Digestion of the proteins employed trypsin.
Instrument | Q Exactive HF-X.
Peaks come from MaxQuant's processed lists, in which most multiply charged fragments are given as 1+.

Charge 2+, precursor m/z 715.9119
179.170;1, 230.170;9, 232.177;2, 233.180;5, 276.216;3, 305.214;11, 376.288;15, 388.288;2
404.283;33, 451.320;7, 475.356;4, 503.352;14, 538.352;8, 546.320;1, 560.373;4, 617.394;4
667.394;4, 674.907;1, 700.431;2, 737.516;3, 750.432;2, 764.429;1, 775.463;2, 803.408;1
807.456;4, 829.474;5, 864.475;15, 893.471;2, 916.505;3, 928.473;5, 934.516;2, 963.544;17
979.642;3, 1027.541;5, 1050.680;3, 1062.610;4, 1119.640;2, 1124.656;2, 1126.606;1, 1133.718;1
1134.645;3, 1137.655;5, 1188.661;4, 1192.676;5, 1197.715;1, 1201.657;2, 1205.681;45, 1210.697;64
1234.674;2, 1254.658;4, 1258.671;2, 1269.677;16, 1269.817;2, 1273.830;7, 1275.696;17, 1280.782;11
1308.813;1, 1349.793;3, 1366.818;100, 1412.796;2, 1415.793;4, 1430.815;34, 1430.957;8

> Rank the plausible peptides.
[TMTpro]-VVGGM[Oxidation]ESK[TMTpro] - 0.99

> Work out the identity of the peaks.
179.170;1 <unknown>, 230.170;9 <unknown>, 232.177;2 <unknown>, 233.180;5 <unknown>, 276.216;3 <unknown>, 305.214;11 <intact tag>, 376.288;15 <a1>, 388.288;2 <unknown>
404.283;33 <b1>, 451.320;7 <y1>, 475.356;4 <a2>, 503.352;14 <b2>, 538.352;8 <y2>, 546.320;1 <unknown>, 560.373;4 <b3>, 617.394;4 <b4>
667.394;4 <y3>, 674.907;1 <unknown>, 700.431;2 <b5-64>, 737.516;3 <unknown>, 750.432;2 <y4-64>, 764.429;1 <b5>, 775.463;2 <unknown>, 803.408;1 <unknown>
807.456;4 <y5-64>, 829.474;5 <b6-64>, 864.475;15 <y6-64>, 893.471;2 <b6>, 916.505;3 <b7-64>, 928.473;5 <y6>, 934.516;2 <unknown>, 963.544;17 <y7-64>
979.642;3 <unknown>, 1027.541;5 <y7>, 1050.680;3 <unknown>, 1062.610;4 <unknown>, 1119.640;2 <unknown>, 1124.656;2 <unknown>, 1126.606;1 <unknown>, 1133.718;1 <unknown>
1134.645;3 <unknown>, 1137.655;5 <unknown>, 1188.661;4 <unknown>, 1192.676;5 <unknown>, 1197.715;1 <unknown>, 1201.657;2 <unknown>, 1205.681;45 <unknown>, 1210.697;64 <unknown>
1234.674;2 <unknown>, 1254.658;4 <unknown>, 1258.671;2 <unknown>, 1269.677;16 <unknown>, 1269.817;2 <unknown>, 1273.830;7 <unknown>, 1275.696;17 <unknown>, 1280.782;11 <unknown>
1308.813;1 <unknown>, 1349.793;3 <unknown>, 1366.818;100 <unknown>, 1412.796;2 <unknown>, 1415.793;4 <unknown>, 1430.815;34 <parent>, 1430.957;8 <unknown>

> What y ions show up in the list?
y1, y2, y3, y6 and y7.

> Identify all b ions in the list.
b1, b2, b3, b4, b5 and b6.

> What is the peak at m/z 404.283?
What appears at m/z 404.283 is b1, namely the first residue (V), charge 1+.